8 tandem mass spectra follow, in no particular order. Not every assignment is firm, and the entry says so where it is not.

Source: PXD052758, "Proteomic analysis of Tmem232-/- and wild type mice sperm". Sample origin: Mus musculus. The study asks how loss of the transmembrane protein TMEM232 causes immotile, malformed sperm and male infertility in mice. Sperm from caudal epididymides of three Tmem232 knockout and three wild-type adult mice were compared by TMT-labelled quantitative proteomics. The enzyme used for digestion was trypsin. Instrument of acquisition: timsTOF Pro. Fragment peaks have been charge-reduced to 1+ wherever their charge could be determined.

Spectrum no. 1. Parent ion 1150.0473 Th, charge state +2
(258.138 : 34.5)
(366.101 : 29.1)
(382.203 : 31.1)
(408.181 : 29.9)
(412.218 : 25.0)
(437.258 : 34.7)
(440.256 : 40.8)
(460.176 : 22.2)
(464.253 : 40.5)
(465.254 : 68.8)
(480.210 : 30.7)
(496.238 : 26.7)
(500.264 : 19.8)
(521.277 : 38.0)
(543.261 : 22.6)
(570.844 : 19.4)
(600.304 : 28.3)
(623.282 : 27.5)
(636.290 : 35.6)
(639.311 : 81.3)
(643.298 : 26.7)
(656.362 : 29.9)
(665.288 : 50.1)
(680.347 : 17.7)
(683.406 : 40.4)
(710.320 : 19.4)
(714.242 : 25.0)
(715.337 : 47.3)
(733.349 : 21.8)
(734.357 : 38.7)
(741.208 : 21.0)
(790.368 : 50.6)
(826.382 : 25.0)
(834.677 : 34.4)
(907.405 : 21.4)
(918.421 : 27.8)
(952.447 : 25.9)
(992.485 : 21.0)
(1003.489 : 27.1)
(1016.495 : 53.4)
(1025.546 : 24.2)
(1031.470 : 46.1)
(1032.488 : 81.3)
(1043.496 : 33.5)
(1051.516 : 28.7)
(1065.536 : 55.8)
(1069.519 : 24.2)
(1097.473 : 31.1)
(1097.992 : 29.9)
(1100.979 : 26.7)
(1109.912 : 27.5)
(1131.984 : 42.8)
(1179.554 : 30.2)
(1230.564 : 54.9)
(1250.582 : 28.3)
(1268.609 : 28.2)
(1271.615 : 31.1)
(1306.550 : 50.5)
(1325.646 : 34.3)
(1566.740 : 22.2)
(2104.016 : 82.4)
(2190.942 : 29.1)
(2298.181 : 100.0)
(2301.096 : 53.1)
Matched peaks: -
ID: no confident match

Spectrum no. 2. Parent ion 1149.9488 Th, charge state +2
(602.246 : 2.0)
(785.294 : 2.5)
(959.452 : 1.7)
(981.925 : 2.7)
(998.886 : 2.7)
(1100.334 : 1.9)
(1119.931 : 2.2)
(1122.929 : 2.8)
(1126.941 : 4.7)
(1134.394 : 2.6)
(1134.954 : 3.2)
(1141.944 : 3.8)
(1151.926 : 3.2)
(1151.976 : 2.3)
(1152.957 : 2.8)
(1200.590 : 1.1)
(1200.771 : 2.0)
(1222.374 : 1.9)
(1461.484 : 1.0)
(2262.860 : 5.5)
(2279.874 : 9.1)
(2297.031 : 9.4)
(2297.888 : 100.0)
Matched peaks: -
ID: no peptide assigned

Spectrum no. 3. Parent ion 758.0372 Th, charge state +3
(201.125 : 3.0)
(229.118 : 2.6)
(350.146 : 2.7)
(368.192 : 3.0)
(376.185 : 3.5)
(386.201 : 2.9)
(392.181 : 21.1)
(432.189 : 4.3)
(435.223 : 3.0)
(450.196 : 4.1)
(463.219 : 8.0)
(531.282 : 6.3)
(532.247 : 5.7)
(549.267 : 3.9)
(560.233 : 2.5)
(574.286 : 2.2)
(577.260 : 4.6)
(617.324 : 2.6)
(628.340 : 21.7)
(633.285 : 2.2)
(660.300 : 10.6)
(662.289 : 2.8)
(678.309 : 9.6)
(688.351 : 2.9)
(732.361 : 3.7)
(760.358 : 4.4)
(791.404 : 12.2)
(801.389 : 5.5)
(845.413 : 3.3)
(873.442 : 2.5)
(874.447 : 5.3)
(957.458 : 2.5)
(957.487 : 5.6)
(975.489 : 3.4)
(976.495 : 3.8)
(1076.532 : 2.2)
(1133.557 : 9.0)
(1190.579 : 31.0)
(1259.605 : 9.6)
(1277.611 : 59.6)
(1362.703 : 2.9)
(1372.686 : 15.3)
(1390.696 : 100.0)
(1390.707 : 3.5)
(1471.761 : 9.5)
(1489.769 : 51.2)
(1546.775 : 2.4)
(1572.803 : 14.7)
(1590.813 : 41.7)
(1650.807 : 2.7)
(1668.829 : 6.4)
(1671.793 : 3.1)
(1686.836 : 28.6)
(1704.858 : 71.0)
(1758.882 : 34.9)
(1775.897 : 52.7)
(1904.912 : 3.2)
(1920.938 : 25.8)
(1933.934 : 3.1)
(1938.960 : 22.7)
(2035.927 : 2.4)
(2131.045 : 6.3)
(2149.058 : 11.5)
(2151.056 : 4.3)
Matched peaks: -
ID: unassigned

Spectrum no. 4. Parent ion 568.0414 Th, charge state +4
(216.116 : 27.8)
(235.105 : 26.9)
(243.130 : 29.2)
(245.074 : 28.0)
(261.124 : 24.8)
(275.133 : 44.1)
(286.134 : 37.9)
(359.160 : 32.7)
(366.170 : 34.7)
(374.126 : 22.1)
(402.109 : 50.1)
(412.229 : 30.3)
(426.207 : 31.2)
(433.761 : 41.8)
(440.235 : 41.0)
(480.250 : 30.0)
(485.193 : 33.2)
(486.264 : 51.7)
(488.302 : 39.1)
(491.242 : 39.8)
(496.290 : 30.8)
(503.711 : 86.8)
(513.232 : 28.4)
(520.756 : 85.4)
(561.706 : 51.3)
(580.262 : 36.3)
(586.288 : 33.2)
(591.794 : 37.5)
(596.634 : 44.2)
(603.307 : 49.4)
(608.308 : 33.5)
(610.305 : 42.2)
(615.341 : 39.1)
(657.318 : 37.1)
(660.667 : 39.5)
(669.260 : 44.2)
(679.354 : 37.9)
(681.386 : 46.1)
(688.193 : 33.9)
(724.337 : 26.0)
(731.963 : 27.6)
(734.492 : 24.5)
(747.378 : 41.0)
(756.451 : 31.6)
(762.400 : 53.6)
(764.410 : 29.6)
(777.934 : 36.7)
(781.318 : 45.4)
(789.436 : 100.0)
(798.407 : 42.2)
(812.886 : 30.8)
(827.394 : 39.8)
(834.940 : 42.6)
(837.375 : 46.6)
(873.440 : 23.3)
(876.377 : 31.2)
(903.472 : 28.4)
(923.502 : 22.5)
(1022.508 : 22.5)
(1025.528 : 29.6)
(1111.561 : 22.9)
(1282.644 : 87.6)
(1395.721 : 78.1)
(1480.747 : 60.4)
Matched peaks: 480.250 [y7++], 679.354 [y11++], 245.074 [b2 +ED], 520.756 [b9++], 1111.561 [b10 +A], 591.794 [b11++ +A], 1022.508 [b9-H2O]
ID: EDQLEPVTKAAQQEELERR
Certainty: 35%
Competing matches: nothing close

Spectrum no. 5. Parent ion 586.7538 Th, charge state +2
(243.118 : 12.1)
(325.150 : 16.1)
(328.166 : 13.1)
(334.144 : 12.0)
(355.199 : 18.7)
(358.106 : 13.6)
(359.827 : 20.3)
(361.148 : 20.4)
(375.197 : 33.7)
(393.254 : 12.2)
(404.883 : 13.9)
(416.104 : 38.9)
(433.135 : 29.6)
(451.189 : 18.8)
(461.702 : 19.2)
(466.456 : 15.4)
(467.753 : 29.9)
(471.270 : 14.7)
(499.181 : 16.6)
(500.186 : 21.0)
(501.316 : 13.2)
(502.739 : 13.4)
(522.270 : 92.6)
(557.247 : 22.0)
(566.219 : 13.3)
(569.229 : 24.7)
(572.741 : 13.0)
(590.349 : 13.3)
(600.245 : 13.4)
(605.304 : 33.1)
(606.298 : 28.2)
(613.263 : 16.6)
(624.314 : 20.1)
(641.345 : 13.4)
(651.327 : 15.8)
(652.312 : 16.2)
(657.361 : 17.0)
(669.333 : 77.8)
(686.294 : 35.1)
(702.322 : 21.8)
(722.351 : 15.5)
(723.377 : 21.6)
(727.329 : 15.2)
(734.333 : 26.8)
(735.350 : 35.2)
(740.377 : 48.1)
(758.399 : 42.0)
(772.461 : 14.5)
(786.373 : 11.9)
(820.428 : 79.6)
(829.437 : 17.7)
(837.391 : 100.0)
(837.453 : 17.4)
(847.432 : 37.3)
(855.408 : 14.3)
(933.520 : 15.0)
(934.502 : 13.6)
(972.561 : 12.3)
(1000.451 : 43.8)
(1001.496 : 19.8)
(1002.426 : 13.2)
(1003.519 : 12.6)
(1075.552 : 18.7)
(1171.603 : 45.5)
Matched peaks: -
ID: none found

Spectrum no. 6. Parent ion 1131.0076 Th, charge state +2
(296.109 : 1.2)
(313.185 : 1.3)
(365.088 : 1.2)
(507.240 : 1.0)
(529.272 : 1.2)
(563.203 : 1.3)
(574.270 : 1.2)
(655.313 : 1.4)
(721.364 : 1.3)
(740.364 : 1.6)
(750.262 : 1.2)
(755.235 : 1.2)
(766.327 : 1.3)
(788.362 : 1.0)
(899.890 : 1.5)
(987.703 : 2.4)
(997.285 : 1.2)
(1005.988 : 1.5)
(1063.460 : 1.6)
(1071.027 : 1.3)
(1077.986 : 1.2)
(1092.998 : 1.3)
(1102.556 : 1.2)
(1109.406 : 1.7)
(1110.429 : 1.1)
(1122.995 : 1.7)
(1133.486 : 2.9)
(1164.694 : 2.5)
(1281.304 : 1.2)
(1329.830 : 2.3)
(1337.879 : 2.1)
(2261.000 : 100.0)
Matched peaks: -
ID: unknown

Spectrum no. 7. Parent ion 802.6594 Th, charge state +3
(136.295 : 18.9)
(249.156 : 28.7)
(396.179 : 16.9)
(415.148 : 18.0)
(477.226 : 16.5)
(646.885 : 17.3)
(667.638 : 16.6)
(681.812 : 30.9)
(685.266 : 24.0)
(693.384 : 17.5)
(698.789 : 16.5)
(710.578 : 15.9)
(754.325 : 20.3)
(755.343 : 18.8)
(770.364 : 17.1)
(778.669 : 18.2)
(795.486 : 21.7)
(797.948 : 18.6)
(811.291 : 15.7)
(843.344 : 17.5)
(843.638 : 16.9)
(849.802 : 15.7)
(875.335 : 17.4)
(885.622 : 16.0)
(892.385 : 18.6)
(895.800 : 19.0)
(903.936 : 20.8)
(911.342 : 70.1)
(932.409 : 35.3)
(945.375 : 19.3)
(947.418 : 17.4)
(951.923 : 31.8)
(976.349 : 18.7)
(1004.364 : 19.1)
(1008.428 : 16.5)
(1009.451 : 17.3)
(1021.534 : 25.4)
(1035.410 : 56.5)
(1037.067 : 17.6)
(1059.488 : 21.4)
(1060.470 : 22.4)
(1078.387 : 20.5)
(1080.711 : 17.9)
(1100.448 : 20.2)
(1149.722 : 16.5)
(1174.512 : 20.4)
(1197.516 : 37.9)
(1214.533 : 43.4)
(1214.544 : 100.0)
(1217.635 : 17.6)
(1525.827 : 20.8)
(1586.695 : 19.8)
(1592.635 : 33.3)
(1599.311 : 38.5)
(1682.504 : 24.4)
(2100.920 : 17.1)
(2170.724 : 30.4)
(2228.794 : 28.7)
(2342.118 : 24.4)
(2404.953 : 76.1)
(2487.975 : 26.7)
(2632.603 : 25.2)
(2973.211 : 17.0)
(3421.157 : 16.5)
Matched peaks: -
ID: none found

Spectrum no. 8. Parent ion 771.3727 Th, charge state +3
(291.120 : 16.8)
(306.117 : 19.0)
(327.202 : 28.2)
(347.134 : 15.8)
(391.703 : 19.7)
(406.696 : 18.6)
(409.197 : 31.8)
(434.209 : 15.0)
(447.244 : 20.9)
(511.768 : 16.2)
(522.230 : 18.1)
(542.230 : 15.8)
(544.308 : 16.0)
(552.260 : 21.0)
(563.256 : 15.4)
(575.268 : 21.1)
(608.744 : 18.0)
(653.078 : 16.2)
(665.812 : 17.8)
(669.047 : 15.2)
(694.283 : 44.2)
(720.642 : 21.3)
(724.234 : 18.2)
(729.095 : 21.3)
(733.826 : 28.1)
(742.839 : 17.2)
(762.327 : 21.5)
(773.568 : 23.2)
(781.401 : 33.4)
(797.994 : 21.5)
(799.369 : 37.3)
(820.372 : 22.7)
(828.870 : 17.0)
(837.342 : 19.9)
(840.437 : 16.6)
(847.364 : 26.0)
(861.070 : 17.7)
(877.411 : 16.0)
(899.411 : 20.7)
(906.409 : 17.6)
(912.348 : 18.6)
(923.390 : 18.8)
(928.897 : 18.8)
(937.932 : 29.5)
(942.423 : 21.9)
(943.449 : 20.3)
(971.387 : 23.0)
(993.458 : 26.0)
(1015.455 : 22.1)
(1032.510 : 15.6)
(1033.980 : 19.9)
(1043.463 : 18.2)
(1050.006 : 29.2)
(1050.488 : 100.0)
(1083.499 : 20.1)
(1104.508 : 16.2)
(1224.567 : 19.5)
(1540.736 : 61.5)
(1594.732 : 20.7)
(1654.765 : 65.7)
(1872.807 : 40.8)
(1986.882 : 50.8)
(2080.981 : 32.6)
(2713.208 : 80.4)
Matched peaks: -
ID: no confident match